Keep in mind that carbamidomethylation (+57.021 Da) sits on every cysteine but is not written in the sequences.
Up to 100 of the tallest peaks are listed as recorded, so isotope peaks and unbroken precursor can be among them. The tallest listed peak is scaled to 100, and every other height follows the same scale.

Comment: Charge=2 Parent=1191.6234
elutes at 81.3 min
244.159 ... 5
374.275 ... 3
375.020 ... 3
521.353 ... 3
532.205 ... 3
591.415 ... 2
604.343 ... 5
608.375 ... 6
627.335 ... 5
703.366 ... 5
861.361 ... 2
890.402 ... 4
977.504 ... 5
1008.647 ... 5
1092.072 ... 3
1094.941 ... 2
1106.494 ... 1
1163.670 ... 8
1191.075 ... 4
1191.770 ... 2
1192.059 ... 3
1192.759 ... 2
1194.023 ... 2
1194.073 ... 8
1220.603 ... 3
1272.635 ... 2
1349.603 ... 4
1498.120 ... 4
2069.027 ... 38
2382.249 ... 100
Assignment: SLLPSEYSDNISVEQISFILK (prob. 0.60)
Peak identities: y10 (1163.670); y18 (2069.027); b6 (627.335); b10 (1106.494); y17-H2O²⁺ (977.504); p (2382.249)

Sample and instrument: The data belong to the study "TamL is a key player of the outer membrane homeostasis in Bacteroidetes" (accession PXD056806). The sample is from Flavobacterium johnsoniae. Protease for the digest: trypsin. Recorded on timsTOF Pro.